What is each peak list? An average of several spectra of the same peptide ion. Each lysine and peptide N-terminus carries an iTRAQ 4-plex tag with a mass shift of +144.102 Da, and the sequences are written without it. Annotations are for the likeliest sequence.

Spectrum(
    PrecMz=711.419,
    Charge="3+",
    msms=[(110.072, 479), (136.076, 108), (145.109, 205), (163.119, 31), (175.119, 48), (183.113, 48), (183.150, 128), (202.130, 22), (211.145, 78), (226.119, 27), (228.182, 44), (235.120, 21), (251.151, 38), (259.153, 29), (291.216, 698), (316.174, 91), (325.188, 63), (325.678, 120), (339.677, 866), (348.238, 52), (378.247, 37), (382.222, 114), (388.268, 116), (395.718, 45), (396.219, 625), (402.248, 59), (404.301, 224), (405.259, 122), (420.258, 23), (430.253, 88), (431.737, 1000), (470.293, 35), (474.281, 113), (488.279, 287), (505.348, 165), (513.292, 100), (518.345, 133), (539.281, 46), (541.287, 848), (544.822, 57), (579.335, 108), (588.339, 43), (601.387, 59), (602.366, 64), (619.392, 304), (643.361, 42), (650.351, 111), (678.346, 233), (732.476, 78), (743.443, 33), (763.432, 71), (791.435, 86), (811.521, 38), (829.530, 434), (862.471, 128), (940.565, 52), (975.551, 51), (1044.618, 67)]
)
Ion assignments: 291.216: y1; 404.301: y2; 505.348: y3; 619.392: y4; 732.476: y5; 829.530: y6; 1044.618: y8; 202.130: b1; 259.153: b2; 316.174: b3; 541.287: b5; 678.346: b6; 339.677: b6 2+; 791.435: b7; 396.219: b7 2+; 862.471: b8; 431.737: b8 2+; 975.551: b9; 488.279: b9 2+; 544.822: b10 2+; 588.339: b11 2+; 601.387: y4-H2O; 602.366: y4-NH3; 811.521: y6-H2O; 940.565: y7-NH3; 470.293: y7-H2O 2+; 643.361: b12-H2O 2+; 513.292: a5; 650.351: a6; 763.432: a7; 183.150: int PI-CO; 211.145: int PI; 226.119: int PQ; 251.151: int HL; 325.188: int PIN; 110.072: imm(H); 145.109: intact tag
Proposed sequence: GGGPQHLAILSQPINTIK, 99%
Calculated monoisotopic mass: 2131.2357 Da
Backbone bonds with an ion: 16 of 17
Order not fixed by the main ion series: P4-Q5

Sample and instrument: The biological material was derived from Plasmodium falciparum. Fragmentation | HCD.